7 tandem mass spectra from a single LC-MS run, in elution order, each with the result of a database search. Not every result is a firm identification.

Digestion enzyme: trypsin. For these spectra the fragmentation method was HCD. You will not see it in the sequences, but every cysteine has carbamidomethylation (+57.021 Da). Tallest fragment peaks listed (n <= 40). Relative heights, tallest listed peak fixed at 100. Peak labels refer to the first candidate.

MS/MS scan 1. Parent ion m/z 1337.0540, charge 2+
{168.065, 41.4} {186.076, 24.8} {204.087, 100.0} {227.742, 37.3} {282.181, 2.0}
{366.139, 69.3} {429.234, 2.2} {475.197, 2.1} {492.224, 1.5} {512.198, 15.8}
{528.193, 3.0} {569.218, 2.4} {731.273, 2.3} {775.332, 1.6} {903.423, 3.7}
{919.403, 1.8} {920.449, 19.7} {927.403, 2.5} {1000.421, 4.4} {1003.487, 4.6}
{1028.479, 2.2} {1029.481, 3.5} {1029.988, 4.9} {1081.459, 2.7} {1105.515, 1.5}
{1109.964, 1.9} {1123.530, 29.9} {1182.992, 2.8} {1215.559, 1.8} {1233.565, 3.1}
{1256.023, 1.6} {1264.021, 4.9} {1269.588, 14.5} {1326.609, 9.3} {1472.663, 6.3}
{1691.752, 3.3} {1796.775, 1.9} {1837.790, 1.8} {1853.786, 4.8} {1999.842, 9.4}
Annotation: -
Sequence: unknown

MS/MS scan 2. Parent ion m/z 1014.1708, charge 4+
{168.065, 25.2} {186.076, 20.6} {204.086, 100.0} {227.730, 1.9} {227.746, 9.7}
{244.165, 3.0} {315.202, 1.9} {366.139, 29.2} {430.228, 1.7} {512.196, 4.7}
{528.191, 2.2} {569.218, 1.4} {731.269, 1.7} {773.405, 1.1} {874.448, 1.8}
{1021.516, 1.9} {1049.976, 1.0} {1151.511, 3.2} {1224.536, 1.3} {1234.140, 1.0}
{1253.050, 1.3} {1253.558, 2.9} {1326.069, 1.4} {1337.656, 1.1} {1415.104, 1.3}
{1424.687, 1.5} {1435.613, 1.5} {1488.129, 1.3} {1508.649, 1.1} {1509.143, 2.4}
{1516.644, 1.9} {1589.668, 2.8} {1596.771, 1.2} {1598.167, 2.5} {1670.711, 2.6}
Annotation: ox HexNAc-2H2O = 168.065, ox HexNAc-H2O = 186.076, ox HexNAc = 204.086, y2 = 244.165, y3 = 315.202, ox HexHexNAc = 366.139, y4 = 430.228, ox Hex2HexNAc = 528.191, y7 = 773.405, y8 = 874.448, y9 = 1021.516, Y0 2+ = 1049.976, Y1 2+ = 1151.511, Y2 2+ = 1253.050, Y2 2+ isotope = 1253.558, y12 = 1337.656, Y4 2+ = 1415.104, y13 = 1424.687
Sequence: GTNESDASSTQFTTEIDAPK carrying about 1955 Da of N-glycan of unsettled composition
How sure: high

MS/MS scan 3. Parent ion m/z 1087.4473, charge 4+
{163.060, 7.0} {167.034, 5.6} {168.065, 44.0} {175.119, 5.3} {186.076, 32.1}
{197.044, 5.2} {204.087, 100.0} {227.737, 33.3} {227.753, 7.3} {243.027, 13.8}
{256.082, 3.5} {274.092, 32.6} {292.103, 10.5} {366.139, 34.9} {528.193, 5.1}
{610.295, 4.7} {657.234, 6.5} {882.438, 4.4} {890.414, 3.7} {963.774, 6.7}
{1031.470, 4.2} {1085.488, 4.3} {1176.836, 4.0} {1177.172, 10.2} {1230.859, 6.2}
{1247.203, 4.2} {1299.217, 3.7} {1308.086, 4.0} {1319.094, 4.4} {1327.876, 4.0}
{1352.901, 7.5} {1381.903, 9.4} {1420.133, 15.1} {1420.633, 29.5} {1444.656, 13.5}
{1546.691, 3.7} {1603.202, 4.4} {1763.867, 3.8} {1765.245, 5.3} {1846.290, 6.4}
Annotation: -
Sequence: not identified

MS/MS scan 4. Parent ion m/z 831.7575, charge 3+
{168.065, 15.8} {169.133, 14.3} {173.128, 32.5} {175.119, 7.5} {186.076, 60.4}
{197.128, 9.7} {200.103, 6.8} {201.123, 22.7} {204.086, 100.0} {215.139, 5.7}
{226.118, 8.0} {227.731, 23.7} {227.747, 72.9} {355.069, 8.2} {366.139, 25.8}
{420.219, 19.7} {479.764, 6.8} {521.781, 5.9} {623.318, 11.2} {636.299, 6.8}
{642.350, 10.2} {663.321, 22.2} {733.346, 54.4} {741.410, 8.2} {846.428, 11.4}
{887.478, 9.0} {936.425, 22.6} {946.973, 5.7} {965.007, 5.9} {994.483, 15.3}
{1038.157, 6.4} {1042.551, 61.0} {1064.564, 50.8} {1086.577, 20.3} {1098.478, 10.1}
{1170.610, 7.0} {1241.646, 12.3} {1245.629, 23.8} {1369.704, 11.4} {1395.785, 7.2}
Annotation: ox HexNAc-2H2O = 168.065, internal PV-CO = 169.133, a2 = 173.128, y1 = 175.119, ox HexNAc-H2O = 186.076, internal PV = 197.128, internal QA = 200.103, b2 = 201.123, ox HexNAc = 204.086, internal LT = 215.139, internal QP = 226.118, ox HexHexNAc = 366.139, y4 = 420.219, y10 2+ = 521.781, y6 = 636.299, b7-H2O = 642.350, y7 = 733.346, b8-H2O = 741.410, y8 = 846.428, b9 = 887.478, y10 = 1042.551, Y0 2+ = 1064.564, b11 = 1086.577, y11 = 1170.610, y12 = 1241.646, y13 = 1369.704, b14 = 1395.785
Sequence: TVLTGTSVQAQPVLPTDSASR + O-linked sugar of composition HexNAc1Hex1 (+365.132 Da) (site open)
How sure: high

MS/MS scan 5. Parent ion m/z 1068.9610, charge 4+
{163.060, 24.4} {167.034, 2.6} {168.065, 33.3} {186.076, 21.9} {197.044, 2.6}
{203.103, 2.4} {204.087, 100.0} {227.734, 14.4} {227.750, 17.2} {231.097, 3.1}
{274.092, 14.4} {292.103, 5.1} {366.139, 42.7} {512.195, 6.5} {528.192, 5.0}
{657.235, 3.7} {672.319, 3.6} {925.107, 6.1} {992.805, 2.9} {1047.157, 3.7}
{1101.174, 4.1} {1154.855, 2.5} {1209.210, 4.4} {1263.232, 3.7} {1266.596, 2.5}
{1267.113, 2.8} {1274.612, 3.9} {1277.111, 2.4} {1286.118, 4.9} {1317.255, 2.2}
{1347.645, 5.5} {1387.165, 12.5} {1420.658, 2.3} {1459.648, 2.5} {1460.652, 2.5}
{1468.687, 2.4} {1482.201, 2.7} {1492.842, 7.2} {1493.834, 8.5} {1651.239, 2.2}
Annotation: -
Sequence: no peptide assigned

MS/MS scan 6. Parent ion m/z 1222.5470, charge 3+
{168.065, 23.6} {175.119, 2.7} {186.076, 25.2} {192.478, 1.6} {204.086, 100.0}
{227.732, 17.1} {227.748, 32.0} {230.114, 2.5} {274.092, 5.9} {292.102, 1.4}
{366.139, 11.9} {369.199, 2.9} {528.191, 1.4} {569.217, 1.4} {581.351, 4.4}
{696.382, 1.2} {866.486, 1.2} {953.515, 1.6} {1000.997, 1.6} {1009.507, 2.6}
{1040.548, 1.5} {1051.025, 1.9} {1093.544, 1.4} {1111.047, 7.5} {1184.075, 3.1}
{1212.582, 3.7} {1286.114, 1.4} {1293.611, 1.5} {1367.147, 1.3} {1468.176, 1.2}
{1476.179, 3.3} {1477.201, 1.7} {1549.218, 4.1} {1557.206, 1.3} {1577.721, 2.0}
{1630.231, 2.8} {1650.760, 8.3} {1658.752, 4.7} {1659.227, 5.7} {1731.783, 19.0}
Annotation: ox HexNAc-2H2O = 168.065, y1 = 175.119, ox HexNAc-H2O = 186.076, ox HexNAc = 204.086, b2 = 230.114, ox HexHexNAc = 366.139, y3 = 369.199, ox Hex2HexNAc = 528.191, y5 = 581.351, y6 = 696.382, y8 = 866.486, y9 = 953.515, Y0 2+ = 1009.507, y10 = 1040.548, Y1 2+ = 1111.047, Y1+Fuc 2+ = 1184.075, Y2 2+ = 1212.582, Y3 2+ = 1293.611
Sequence: TQLTCFLNSSGIDIVGHR with an N-glycan of about 1648 Da, composition not settled
How sure: high

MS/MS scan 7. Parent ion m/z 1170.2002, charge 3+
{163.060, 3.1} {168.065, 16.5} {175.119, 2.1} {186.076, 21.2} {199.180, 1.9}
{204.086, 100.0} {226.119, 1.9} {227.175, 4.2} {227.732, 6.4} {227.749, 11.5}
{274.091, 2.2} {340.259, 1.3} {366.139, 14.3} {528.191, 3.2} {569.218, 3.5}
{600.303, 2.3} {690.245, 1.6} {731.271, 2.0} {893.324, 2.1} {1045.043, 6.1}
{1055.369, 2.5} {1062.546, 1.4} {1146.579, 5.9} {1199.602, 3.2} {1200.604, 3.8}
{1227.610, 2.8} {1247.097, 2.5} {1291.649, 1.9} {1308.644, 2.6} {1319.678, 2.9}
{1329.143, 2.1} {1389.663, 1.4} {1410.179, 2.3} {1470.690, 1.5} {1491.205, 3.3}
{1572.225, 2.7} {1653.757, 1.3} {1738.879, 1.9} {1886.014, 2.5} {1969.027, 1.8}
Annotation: ox HexNAc-2H2O = 168.065, y1 = 175.119, ox HexNAc-H2O = 186.076, a2 = 199.180, ox HexNAc = 204.086, b2 = 227.175, b3 = 340.259, ox HexHexNAc = 366.139, ox Hex2HexNAc = 528.191, y5-NH3 = 600.303, Y1 2+ = 1045.043, Y2 2+ = 1146.579, Y3 2+ = 1227.610, Y4 2+ = 1308.644, Y5 2+ = 1389.663, Y0 = 1886.014
Sequence: ILIWEDGSLEINN[Glycan:HexNAc4Hex5]ITR
How sure: high